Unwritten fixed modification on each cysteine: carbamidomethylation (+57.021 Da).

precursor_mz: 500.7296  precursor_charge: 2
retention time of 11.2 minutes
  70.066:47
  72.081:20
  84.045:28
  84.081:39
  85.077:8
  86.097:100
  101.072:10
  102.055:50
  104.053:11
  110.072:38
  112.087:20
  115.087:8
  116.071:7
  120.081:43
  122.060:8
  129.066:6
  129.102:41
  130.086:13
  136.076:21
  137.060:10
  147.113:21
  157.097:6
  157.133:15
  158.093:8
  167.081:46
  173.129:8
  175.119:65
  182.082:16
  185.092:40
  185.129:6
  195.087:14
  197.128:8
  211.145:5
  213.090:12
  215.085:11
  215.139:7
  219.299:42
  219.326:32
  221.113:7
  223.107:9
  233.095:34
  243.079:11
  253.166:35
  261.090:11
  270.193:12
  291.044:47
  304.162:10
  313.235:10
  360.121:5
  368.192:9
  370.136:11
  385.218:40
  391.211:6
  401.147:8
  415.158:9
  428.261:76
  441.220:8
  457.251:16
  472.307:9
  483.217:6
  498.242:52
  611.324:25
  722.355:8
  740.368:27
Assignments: 175.12 is y1+ +R, 304.16 is y2+ +E, 441.22 is y3+ +H, 498.24 is y4+ +G, 611.32 is y5+ +L, 740.37 is y6+ +E, 261.09 is b2+ +EM, 158.09 is y1-NH3+, 722.36 is y6-H2O+, 243.08 is b2-H2O+, 102.06 is a1+, 233.10 is a2+, 84.05 is immonium E-H2O, 86.10 is immonium L/I, 104.05 is immonium M, 110.07 is immonium H, 112.09 is immonium R-NH3
Potential peptides: {"EMELGHER": 0.99}
PTMs: none; Chemical formula: C40H65N13O15S; Calculated monoisotopic mass: 999.4444 Da; Precursor mass error: +0.3 ppm; Intensity explained: 36%; Protein match: Methionine--tRNA ligase, cytoplasmic (MES1, P00958); Organism: Saccharomyces cerevisiae

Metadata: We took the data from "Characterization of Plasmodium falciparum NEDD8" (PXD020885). This one is from Saccharomyces cerevisiae. Sample conditions: strain: BY4741; material: anti-HA immunoprecipitate of cell lysate; genotype: rub1 deletion expressing HA-tagged P. falciparum NEDD8; treatment: anti-HA immunoprecipitation; medium: YPD; extract: in-gel tryptic digest. Digested with trypsin. How were the spectra acquired? On Q Exactive HF, using HCD.